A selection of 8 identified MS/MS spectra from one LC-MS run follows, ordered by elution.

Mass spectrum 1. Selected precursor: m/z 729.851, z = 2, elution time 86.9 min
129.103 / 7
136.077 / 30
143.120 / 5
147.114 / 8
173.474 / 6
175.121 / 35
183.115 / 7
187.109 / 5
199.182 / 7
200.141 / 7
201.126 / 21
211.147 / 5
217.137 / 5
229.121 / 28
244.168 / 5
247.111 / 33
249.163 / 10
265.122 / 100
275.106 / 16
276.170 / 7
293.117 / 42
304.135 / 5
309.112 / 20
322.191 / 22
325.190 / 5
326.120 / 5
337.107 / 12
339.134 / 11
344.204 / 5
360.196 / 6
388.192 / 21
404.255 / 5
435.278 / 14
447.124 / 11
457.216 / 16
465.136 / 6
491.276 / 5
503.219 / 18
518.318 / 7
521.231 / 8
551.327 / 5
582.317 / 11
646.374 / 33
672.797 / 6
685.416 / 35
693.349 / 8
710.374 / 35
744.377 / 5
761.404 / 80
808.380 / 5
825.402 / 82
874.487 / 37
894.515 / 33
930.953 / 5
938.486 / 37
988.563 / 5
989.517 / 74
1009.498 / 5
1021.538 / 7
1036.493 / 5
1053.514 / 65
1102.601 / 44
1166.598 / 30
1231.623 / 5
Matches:
  EYLDIDQM[+15.9949]IFR: 99%
Modified residues: oxidation on M8
Calculated mass: 1457.6861 Da
Intensity explained: 73%
Bond coverage: 9 of 10
Precursor neutral mass: 1457.687 Da
Peaks accounted for:
  175.121 y1 +R
  322.191 y2 +F
  435.278 y3 +I
  582.317 y4 +M[+15.9949]
  710.374 y5 +Q
  825.402 y6 +D
  938.486 y7 +I
  1053.514 y8 +D
  1166.598 y9 +L
  293.117 b2 +EY
  521.231 b4 +LD
  518.318 y4-CH4SO
  646.374 y5-CH4SO
  693.349 y5-NH3
  761.404 y6-CH4SO
  808.380 y6-NH3
  874.487 y7-CH4SO
  989.517 y8-CH4SO
  1036.493 y8-NH3
  1102.601 y9-CH4SO
  275.106 b2-H2O
  388.192 b3-H2O
  503.219 b4-H2O
  265.122 a2
  201.126 internal LD-CO
  229.121 internal LD
  136.077 Y immonium

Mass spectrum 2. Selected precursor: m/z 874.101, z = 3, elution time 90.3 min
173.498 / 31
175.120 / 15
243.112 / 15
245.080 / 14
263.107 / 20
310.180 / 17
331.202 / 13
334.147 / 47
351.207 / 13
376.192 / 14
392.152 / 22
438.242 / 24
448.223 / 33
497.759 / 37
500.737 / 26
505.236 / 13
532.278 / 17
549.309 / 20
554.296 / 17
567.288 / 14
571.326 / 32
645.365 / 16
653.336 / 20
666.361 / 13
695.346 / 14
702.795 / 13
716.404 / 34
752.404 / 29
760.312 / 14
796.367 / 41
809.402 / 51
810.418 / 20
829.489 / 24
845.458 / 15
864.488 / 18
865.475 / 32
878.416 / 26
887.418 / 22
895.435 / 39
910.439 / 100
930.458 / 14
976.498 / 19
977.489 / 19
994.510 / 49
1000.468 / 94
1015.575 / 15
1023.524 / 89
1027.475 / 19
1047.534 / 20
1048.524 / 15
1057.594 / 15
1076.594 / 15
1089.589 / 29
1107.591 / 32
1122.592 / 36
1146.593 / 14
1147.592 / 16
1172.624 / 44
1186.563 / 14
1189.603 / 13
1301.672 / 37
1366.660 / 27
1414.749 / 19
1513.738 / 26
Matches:
  QNPPTSGNVVIFDEVITNQEGAYK: 99%
Modified residues: none
Calculated mass: 2619.2817 Da
Intensity explained: 40%
Bond coverage: 13 of 23
Precursor neutral mass: 2619.281 Da
Peaks accounted for:
  310.180 y2 +YK
  438.242 y4 +GA
  567.288 y5 +E
  695.346 y6 +Q
  910.439 y8 +TN
  1023.524 y9 +I
  1122.592 y10 +V
  1366.660 y12 +DE
  1513.738 y13 +F
  1189.603 y22++
  243.112 b2 +QN
  796.367 b8
  895.435 b9 +V
  994.510 b10 +V
  1107.591 b11 +I
  878.416 b9-NH3
  976.498 b10-H2O
  977.489 b10-NH3
  1089.589 b11-H2O
  376.192 internal IFD
  392.152 internal FDE
  505.236 internal IFDE

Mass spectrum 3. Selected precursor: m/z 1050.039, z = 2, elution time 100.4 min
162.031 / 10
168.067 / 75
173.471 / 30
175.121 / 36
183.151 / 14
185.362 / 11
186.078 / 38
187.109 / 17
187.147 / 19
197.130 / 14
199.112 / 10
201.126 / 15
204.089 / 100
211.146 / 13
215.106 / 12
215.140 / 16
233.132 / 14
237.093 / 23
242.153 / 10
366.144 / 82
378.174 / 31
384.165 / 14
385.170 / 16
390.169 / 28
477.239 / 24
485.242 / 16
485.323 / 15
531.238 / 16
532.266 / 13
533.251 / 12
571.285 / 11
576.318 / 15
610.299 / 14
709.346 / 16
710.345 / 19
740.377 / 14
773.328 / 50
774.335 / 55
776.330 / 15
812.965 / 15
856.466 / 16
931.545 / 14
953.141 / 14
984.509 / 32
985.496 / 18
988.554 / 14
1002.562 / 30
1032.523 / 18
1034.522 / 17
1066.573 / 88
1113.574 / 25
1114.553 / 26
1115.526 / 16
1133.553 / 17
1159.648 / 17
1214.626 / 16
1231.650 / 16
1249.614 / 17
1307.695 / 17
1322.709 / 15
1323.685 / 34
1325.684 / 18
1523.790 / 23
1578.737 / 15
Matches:
  DVYVVTDQIPIFVTM[+15.9949]SQK: 90%
Modified residues: oxidation on M15
Calculated mass: 2098.0656 Da
Intensity explained: 19%
Bond coverage: 8 of 17
Precursor neutral mass: 2098.063 Da
Peaks accounted for:
  610.299 y5
  709.346 y6 +V
  1066.573 y9 +PIF
  1307.695 y11 +QI
  1523.790 y13 +TD
  215.106 b2 +DV
  378.174 b3 +Y
  477.239 b4 +V
  576.318 b5 +V
  1113.574 b10-NH3
  187.109 a2

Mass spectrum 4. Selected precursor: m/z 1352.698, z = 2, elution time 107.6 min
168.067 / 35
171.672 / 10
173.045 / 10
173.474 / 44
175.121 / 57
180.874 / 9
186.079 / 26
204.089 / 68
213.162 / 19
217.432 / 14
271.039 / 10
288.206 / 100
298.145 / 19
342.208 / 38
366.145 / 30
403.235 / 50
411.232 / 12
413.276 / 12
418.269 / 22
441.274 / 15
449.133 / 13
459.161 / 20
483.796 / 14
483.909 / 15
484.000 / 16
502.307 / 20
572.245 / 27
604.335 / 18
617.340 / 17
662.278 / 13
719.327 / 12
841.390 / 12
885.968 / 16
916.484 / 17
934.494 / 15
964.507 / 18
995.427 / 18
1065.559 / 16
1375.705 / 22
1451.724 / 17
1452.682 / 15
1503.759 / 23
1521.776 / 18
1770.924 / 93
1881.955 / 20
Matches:
  VLEVYTTQPGIQFYTGNFLDGTLK: 90%
Modified residues: none
Calculated mass: 2703.3796 Da
Intensity explained: 33%
Bond coverage: 10 of 23
Precursor neutral mass: 2703.381 Da
Peaks accounted for:
  418.269 y4
  964.507 y9
  1065.559 y10 +T
  1375.705 y12 +FY
  1503.759 y13 +Q
  1770.924 y16 +PGI
  885.968 y16++
  213.162 b2 +VL
  342.208 b3 +E
  441.274 b4 +V
  604.335 b5 +Y
  934.494 b8 +TTQ
  1881.955 y17-NH3
  916.484 b8-H2O
  413.276 a4

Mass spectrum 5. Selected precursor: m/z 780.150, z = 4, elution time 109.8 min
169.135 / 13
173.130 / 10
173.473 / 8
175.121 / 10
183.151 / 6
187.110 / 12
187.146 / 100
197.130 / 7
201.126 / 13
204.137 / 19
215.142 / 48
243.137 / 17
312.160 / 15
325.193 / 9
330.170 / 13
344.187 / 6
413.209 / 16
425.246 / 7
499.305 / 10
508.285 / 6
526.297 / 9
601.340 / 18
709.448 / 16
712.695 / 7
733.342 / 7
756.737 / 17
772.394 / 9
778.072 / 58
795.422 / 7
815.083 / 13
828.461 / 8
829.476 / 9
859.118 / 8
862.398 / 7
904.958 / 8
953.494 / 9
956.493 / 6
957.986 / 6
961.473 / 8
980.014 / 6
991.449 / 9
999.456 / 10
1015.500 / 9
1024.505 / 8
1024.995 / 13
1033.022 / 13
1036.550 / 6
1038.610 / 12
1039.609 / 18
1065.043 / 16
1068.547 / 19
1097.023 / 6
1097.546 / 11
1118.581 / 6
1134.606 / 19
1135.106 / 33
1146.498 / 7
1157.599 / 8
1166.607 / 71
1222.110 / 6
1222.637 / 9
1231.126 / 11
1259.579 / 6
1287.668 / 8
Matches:
  TIESILEPVAQQISHLVIM[+15.9949]HEEGEVDGK: 90%
Modified residues: oxidation on M19
Calculated mass: 3116.5700 Da
Intensity explained: 65%
Bond coverage: 14 of 27
Precursor neutral mass: 3116.571 Da
Peaks accounted for:
  204.137 y2 +GK
  733.342 y7
  862.398 y8 +E
  999.456 y9 +H
  1146.498 y10 +M[+15.9949]
  1259.579 y11 +I
  904.958 y16++
  1033.022 y18++ +QQ
  1068.547 y19++ +A
  712.695 y19+++
  1166.607 y21++ +PV
  778.072 y21+++
  1231.126 y22++ +E
  1287.668 y23++ +L
  215.142 b2 +TI
  344.187 b3 +E
  187.110 y2-NH3
  1024.505 y18-NH3++
  1134.606 y21-CH4SO++
  1157.599 y21-H2O++
  1222.110 y22-H2O++
  197.130 b2-H2O
  413.209 b4-H2O
  526.297 b5-H2O
  187.146 a2
  173.130 internal SI-CO
  201.126 internal SI
  243.137 internal IE
  312.160 internal IES-H2O
  330.170 internal IES
  1135.106 y21-CH4SO++ isotope

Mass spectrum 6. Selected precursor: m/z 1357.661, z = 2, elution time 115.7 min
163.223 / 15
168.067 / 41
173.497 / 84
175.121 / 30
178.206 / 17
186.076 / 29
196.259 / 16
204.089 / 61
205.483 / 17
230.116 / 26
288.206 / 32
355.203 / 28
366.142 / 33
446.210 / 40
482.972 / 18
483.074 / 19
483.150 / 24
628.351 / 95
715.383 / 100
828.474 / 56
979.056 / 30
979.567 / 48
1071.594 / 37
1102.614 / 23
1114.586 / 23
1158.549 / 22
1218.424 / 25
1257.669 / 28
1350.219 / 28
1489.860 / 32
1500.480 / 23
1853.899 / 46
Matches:
  TQSFVGEIGDLYM[+15.9949]WGSVLSPNEIR: 90%
Modified residues: oxidation on M13
Calculated mass: 2713.3058 Da
Intensity explained: 39%
Bond coverage: 8 of 23
Precursor neutral mass: 2713.307 Da
Peaks accounted for:
  175.121 y1 +R
  288.206 y2 +I
  628.351 y5 +PNE
  715.383 y6 +S
  828.474 y7 +L
  1071.594 y10 +GSV
  1257.669 y11 +W
  230.116 b2 +TQ
  446.210 b4-H2O

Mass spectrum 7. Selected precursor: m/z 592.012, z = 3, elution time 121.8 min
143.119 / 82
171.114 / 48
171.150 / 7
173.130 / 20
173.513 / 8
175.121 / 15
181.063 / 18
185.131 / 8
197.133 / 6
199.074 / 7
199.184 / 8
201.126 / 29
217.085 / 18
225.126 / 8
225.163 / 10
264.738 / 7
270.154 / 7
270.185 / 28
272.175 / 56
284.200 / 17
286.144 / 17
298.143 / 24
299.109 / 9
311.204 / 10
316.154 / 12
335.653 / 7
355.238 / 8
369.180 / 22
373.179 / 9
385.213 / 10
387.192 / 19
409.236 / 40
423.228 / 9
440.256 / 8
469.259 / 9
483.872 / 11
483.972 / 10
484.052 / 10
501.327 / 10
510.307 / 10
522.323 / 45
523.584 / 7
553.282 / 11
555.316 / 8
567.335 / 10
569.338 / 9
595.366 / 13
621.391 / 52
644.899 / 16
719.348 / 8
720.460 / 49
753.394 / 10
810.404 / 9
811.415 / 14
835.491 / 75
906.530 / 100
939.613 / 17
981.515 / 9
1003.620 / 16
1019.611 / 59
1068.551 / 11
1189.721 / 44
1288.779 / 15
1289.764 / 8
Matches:
  GLDTVVGLLADVVLHPR: 99%
Modified residues: none
Calculated mass: 1773.0149 Da
Intensity explained: 74%
Bond coverage: 14 of 16
Precursor neutral mass: 1773.014 Da
Peaks accounted for:
  175.121 y1 +R
  272.175 y2 +P
  409.236 y3 +H
  522.323 y4 +L
  621.391 y5 +V
  720.460 y6 +V
  835.491 y7 +D
  906.530 y8 +A
  1019.611 y9 +L
  510.307 y9++
  1189.721 y11 +GL
  595.366 y11++
  1288.779 y12 +V
  644.899 y12++
  171.114 b2 +GL
  286.144 b3 +D
  387.192 b4 +T
  369.180 b4-H2O
  143.119 a2
  173.130 internal TV-CO
  185.131 internal LA
  199.074 internal DT-H2O
  201.126 internal TV
  217.085 internal DT
  270.185 internal VGL
  284.200 internal GLL
  298.143 internal DTV-H2O
  316.154 internal DTV
  355.238 internal GLLA
  385.213 internal ADVV

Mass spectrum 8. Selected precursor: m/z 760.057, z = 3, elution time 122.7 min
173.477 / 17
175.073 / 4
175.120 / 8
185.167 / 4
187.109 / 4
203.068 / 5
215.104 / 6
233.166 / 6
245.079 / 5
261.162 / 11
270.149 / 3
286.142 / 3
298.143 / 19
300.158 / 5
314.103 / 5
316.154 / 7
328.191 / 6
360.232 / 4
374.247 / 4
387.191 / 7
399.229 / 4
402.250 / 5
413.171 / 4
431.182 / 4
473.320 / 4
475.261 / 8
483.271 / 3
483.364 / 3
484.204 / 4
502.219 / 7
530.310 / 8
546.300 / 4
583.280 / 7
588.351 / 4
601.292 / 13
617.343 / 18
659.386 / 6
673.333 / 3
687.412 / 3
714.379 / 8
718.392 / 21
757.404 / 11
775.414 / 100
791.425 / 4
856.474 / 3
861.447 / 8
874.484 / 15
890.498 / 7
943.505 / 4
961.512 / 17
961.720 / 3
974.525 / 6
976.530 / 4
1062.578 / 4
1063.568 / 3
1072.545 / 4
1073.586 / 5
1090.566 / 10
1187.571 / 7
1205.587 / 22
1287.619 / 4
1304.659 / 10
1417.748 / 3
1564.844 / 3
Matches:
  DSLADVIFLVDESVGTSQNLR: 99%
Modified residues: none
Calculated mass: 2277.1489 Da
Intensity explained: 82%
Bond coverage: 18 of 20
Precursor neutral mass: 2277.149 Da
Peaks accounted for:
  175.120 y1 +R
  402.250 y3 +NL
  530.310 y4 +Q
  617.343 y5 +S
  718.392 y6 +T
  775.414 y7 +G
  874.484 y8 +V
  961.512 y9 +S
  1090.566 y10 +E
  1205.587 y11 +D
  1304.659 y12 +V
  1417.748 y13 +L
  203.068 b2 +DS
  316.154 b3 +L
  387.191 b4 +A
  502.219 b5 +D
  601.292 b6 +V
  714.379 b7 +I
  861.447 b8 +F
  974.525 b9 +L
  757.404 y7-H2O
  856.474 y8-H2O
  943.505 y9-H2O
  1072.545 y10-H2O
  1187.571 y11-H2O
  1287.619 y12-NH3
  298.143 b3-H2O
  484.204 b5-H2O
  583.280 b6-H2O
  175.073 a2
  187.109 internal SV
  215.104 internal DV
  233.166 internal IF-CO
  245.079 internal DE
  261.162 internal IF
  286.142 internal ADV
  300.158 internal LAD
  328.191 internal DVI
  360.232 internal VIF
  374.247 internal IFL
  399.229 internal LADV
  431.182 internal VDES
  473.320 internal VIFL
  475.261 internal DVIF

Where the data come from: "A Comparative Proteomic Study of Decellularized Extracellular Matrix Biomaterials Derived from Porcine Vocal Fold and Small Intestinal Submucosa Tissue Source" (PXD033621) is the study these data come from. The biological source of the sample is Sus scrofa. The sample: material: small intestinal submucosa; treatment: decellularized (commercial). The proteins underwent trypsin digestion. The experiment used Orbitrap Fusion as its mass spectrometer.